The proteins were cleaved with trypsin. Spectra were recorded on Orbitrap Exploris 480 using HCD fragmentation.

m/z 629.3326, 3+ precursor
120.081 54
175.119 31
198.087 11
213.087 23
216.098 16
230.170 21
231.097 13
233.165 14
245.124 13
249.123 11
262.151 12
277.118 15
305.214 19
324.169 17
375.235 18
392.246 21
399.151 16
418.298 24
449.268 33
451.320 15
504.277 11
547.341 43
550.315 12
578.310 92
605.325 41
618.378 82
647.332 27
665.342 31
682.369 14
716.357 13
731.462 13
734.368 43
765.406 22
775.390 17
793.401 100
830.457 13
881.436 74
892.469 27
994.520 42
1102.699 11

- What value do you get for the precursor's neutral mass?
  Mass (neutral) 1884.976 Da, computed as (m/z − 1.00728) × 3.

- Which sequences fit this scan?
  (tmtpro)-SGESQVLFETEISR
Posterior probability: 0.99

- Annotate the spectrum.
  175.119 [y1 +R], 262.151 [y2 +S], 375.235 [y3 +I], 504.277 [y4 +E], 605.325 [y5 +T], 734.368 [y6 +E], 881.436 [y7 +F], 994.520 [y8 +L], 392.246 [b1 +(tmtpro)-S], 449.268 [b2 +G], 578.310 [b3 +E], 665.342 [b4 +S], 793.401 [b5 +Q], 892.469 [b6 +V], 245.124 [y2-NH3], 716.357 [y6-H2O], 647.332 [b4-H2O], 775.390 [b5-H2O], 550.315 [a3], 765.406 [a5], 198.087 [int. SQ-H2O], 213.087 [int. ET-H2O], 216.098 [int. SQ], 231.097 [int. ET], 249.123 [int. FE-CO], 277.118 [int. FE], 120.081 [F immonium], 305.214 [cleaved tag]

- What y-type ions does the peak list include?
  y1, y2, y3, y4, y5, y6, y7 and y8.